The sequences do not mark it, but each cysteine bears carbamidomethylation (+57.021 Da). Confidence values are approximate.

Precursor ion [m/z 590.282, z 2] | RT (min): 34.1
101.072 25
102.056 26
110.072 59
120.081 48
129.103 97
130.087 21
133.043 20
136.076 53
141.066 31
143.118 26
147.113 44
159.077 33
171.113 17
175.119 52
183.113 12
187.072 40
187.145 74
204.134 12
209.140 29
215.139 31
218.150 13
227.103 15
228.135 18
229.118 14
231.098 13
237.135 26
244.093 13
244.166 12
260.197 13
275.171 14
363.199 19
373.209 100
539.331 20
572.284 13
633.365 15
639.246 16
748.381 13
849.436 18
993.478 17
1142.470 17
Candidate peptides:
- ADGSTDFLPEK: almost certain, 99%
PTMs: none
Molecular formula: C51H78N12O20
Calculated monoisotopic mass: 1178.5455 Da
Bonds covered: 6 of 10
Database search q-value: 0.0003
Protein: Uncharacterized protein LOC116295164 (LOC116295164, A0A6P8I1K6)
Order not fixed by the main ion series: A1-D2, T5-D6, F7-L8, P9-E10
Ion assignments:
101.072 25 ?
102.056 26 imm E
110.072 59 ?
120.081 48 imm F
129.103 97 y(1)-18
130.087 21 y(1)-17
133.043 20 ?
136.076 53 ?
141.066 31 ?
143.118 26 ?
147.113 44 y(1)
159.077 33 a(2)
171.113 17 ?
175.119 52 ?
183.113 12 ?
187.072 40 b(2)
187.145 74 ?
204.134 12 ?
209.140 29 ?
215.139 31 ?
218.150 13 ?
227.103 15 ?
228.135 18 ?
229.118 14 ?
231.098 13 ?
237.135 26 ?
244.093 13 b(3)
244.166 12 ?
260.197 13 ?
275.171 14 ?
363.199 19 ?
373.209 100 y(3)
539.331 20 ?
572.284 13 ?
633.365 15 y(5)
639.246 16 ?
748.381 13 ?
849.436 18 y(7)
993.478 17 ?
1142.470 17 ?

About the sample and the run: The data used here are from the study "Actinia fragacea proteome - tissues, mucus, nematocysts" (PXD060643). Biological source: Actinia fragacea. Conditions of this sample: extract: SDT buffer protein extract, trypsin digest. Proteolysis was carried out with trypsin. Note that the data were acquired on Q Exactive HF with HCD fragmentation.